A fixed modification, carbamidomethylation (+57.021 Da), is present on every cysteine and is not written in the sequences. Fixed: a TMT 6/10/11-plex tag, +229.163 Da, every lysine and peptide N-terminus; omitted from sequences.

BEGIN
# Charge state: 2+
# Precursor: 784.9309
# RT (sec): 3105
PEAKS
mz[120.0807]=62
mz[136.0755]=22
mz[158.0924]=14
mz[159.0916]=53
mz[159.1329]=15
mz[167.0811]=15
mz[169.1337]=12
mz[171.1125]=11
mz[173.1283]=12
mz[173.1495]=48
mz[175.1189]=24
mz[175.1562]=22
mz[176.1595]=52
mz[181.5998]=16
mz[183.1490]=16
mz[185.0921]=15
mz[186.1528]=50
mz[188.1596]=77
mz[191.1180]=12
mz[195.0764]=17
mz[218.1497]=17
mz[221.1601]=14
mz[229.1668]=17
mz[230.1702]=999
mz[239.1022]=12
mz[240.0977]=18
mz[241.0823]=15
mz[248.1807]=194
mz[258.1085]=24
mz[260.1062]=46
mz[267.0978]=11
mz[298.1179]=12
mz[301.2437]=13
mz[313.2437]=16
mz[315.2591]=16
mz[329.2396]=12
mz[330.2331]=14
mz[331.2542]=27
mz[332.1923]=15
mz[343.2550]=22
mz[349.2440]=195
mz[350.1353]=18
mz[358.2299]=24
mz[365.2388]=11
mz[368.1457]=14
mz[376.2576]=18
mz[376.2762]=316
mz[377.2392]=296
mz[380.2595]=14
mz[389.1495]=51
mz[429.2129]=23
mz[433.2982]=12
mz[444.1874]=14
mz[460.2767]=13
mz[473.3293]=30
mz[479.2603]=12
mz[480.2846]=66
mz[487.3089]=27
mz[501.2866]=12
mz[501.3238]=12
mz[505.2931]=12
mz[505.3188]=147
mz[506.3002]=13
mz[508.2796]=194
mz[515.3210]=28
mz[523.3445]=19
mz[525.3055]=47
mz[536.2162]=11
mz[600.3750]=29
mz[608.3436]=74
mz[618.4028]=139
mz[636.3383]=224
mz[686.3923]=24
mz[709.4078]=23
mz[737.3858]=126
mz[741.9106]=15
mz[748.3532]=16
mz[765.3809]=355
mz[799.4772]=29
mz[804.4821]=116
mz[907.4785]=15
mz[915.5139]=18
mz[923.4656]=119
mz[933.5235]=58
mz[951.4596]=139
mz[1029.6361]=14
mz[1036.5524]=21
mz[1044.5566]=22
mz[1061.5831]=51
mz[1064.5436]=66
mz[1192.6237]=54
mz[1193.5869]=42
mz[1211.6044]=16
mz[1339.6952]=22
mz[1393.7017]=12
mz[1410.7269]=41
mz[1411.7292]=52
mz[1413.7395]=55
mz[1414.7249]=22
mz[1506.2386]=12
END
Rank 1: FMQEWLEK
P(correct): 0.99
Next best: none
Mods: only the fixed ones
Precursor mass error: -0.1 ppm
Backbone bonds with an ion: 7 of 7
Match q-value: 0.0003
Order not fixed by the main ion series: none
What each peak is: 120.0807: Imm-F; 159.0916: Imm-W; 230.1702: intact tag; 240.0977: int QE-H2O; 258.1085: int QE; 260.1062: int MQ; 349.2440: a1; 376.2762: y1; 377.2392: b1; 389.1495: int MQE; 429.2129: int EWL; 444.1874: int QEW; 480.2846: a2; 487.3089: y2-H2O; 505.3188: y2; 508.2796: b2; 608.3436: a3; 618.4028: y3; 636.3383: b3; 737.3858: a4; 748.3532: b4-NH3; 765.3809: b4; 804.4821: y4; 915.5139: y5-H2O; 923.4656: a5; 933.5235: y5; 951.4596: b5; 1036.5524: a6; 1044.5566: y6-NH3; 1061.5831: y6; 1064.5436: b6; 1192.6237: y7; 1193.5869: b7

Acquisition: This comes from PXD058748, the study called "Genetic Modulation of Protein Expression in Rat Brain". The specimen is from Rattus norvegicus. The sample: material: whole brain. Proteins were proteolysed with trypsin. MS/MS on Orbitrap Fusion, fragmentation by HCD.